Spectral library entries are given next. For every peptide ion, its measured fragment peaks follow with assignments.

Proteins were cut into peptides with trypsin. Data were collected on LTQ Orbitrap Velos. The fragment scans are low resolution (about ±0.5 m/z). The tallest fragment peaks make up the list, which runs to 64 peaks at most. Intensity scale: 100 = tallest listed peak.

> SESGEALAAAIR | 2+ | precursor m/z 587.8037
217.1 : 15.3 b2, 288.2 : 16.6 y2, 345.2 : 49.6, 359.2 : 30.8 y3, 375.2 : 17.3, 430.3 : 36.1 y4,
446.3 : 11.5, 464.4 : 10.4, 470.6 : 11.5, 472.2 : 13.7 b5-H2O, 479.5 : 17.4, 486.5 : 10.1,
490.2 : 12.1 b5, 501.4 : 55.2 y5, 502.3 : 18.7 y5 isotope, 525.3 : 10.2, 535.1 : 10.6, 542.3 : 21.6,
543.4 : 44.2, 544.4 : 12.5, 548.5 : 12.4, 550.0 : 38.8, 551.2 : 24.3, 552.1 : 19.9,
553.0 : 13.5, 556.6 : 15.7, 557.4 : 28.4, 558.4 : 15.1, 559.5 : 22.0, 560.4 : 24.6,
561.4 : 46.6, 562.5 : 10.7, 564.5 : 11.2, 565.5 : 15.7, 566.6 : 15.6, 568.6 : 41.7,
569.5 : 86.2, 570.4 : 40.9, 571.5 : 15.6, 572.5 : 11.0, 574.5 : 16.6, 575.6 : 21.3,
577.6 : 100.0, 578.5 : 93.5, 579.3 : 13.7, 614.4 : 32.5 y6, 622.3 : 10.3, 656.3 : 16.1 b7-H2O,
663.3 : 11.1, 674.3 : 19.5 b7, 685.4 : 35.6 y7, 686.4 : 9.9 y7 isotope, 727.3 : 13.6 b8-H2O, 745.3 : 19.2 b8,
764.3 : 17.5, 814.5 : 10.6 y8, 816.3 : 17.0 b9, 831.4 : 10.5, 871.5 : 13.9 y9, 887.3 : 12.9 b10,
927.4 : 31.1, 928.4 : 18.2, 958.5 : 39.4 y10, 1000.4 : 10.0 b11
Assignment confidence: 0.99

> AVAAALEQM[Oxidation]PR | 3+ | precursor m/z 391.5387
143.0 : 17.7, 157.2 : 11.4, 171.0 : 26.5 b2, 185.0 : 31.6, 186.1 : 15.3, 249.1 : 10.7 b6^2+,
272.1 : 38.5 y2, 273.1 : 11.6, 274.2 : 14.0, 285.2 : 7.9 a4, 313.4 : 49.3 b7^2+, 314.2 : 18.2,
328.3 : 7.8, 329.3 : 11.6, 337.5 : 7.6, 338.5 : 14.5, 347.2 : 19.0, 355.1 : 15.3,
356.2 : 19.6, 357.2 : 10.9, 363.3 : 8.7, 369.1 : 15.1, 370.2 : 11.5, 372.2 : 15.6,
373.3 : 24.9, 374.2 : 19.8, 375.4 : 18.7, 376.5 : 9.7, 377.6 : 18.7, 378.6 : 16.1,
379.6 : 25.1, 381.4 : 38.0, 382.3 : 27.0, 383.4 : 23.4, 384.2 : 24.3 b5, 417.2 : 13.1,
418.4 : 14.5, 419.2 : 25.9 y3, 423.2 : 10.1, 424.2 : 15.3, 425.2 : 15.1, 451.3 : 15.2 b9^2+,
456.3 : 8.1, 469.3 : 11.8, 474.6 : 19.7, 492.4 : 14.2, 493.3 : 10.3, 497.3 : 36.5 b6,
498.3 : 8.2 b6 isotope, 499.5 : 10.0, 500.8 : 77.4, 501.8 : 97.8 y9^2+, 530.4 : 10.1, 531.2 : 13.7,
543.4 : 8.2, 545.2 : 16.8, 547.2 : 47.9 y4, 555.3 : 11.5, 593.3 : 17.2, 594.3 : 59.0,
595.3 : 100.0, 596.3 : 21.6, 626.3 : 14.1 b7, 666.4 : 18.4
Assignment confidence: 0.99

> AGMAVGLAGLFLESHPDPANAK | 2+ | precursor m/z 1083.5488
500.3 : 100.0 y5, 501.3 : 31.2 y5 isotope, 671.4 : 12.4 b8, 710.4 : 8.7 b9-H2O, 712.4 : 49.1 y7, 713.4 : 12.0 y7 isotope,
823.5 : 11.0 b10-H2O, 841.5 : 16.2 b10, 849.5 : 27.0 y8, 850.5 : 10.7 y8 isotope, 869.7 : 10.0, 918.7 : 16.1 y18^2+,
936.5 : 39.2 y9, 937.4 : 14.5 y9 isotope, 954.6 : 10.0, 970.5 : 10.7 b11-H2O, 988.7 : 14.0, 989.6 : 8.9,
1018.3 : 10.2, 1019.3 : 12.9, 1020.5 : 11.5, 1031.2 : 9.0, 1039.7 : 11.0, 1046.6 : 9.4,
1047.7 : 21.5, 1048.6 : 13.0, 1052.3 : 15.3, 1053.3 : 9.6, 1054.4 : 9.4, 1055.5 : 15.4,
1057.3 : 9.8, 1065.4 : 64.1 y10, 1066.4 : 57.9, 1067.3 : 25.1, 1070.4 : 8.8, 1074.7 : 11.0 parent-H2O^2+,
1178.6 : 31.2 y11, 1179.7 : 23.7 y11 isotope, 1180.6 : 10.2, 1230.7 : 10.7 b13, 1231.7 : 9.9 b13 isotope, 1309.7 : 9.6,
1325.6 : 41.9 y12, 1326.6 : 34.4 y12 isotope, 1327.6 : 12.5, 1344.8 : 9.5, 1436.7 : 21.7 b15-H2O, 1437.8 : 13.8 b15-H2O isotope,
1438.7 : 15.9 y13, 1454.7 : 28.6 b15, 1455.7 : 20.1 b15 isotope, 1456.7 : 14.7, 1495.7 : 49.7 y14, 1496.7 : 39.7 y14 isotope,
1497.8 : 13.1, 1566.8 : 27.9 y15, 1567.8 : 23.6 y15 isotope, 1568.8 : 10.1, 1666.8 : 77.9 b17, 1667.8 : 56.0 b17 isotope,
1668.8 : 33.4, 1669.7 : 11.7, 1736.9 : 13.1 y17, 1737.9 : 16.7 y17 isotope
Assignment confidence: 0.99

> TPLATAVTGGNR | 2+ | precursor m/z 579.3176
312.2 : 16.9 b3, 315.2 : 26.8, 365.2 : 9.2 b4-H2O, 383.3 : 24.9 b4, 403.2 : 33.2 y4, 457.2 : 12.9,
464.3 : 9.2, 466.3 : 14.4 b5-H2O, 471.4 : 14.9, 484.3 : 14.4 b5, 499.3 : 11.3, 504.3 : 51.0 y5,
505.3 : 11.9 y5 isotope, 519.5 : 11.8, 520.4 : 11.5, 521.3 : 9.2, 528.7 : 18.0, 529.3 : 12.1,
534.5 : 23.4, 535.3 : 19.4, 536.4 : 12.2, 537.4 : 26.1, 542.9 : 33.2, 544.0 : 76.9,
545.3 : 9.1, 547.5 : 9.5, 548.4 : 12.7, 551.5 : 9.3, 552.5 : 9.7, 555.4 : 22.7 b6,
556.5 : 17.1, 557.4 : 11.4, 558.3 : 26.4, 559.3 : 11.3, 560.4 : 40.9, 561.4 : 51.1,
562.4 : 24.8, 566.6 : 12.6, 569.1 : 70.7, 570.1 : 100.0 parent-H2O^2+, 570.8 : 37.4, 598.4 : 27.4,
603.3 : 53.8 y6, 604.3 : 11.3 y6 isotope, 614.4 : 10.5, 634.3 : 10.7, 635.3 : 9.9, 636.3 : 14.1 b7-H2O,
654.4 : 18.1 b7, 657.3 : 9.0 y7-NH3, 674.4 : 45.3 y7, 675.4 : 13.4 y7 isotope, 699.4 : 14.6, 755.4 : 10.3 b8,
775.3 : 76.9 y8, 776.4 : 24.0 y8 isotope, 827.4 : 11.3, 841.4 : 14.2, 843.4 : 13.5, 846.4 : 37.2 y9,
847.4 : 14.1 y9 isotope, 873.4 : 27.1, 874.4 : 21.3, 959.5 : 15.2 y10
Assignment confidence: 0.99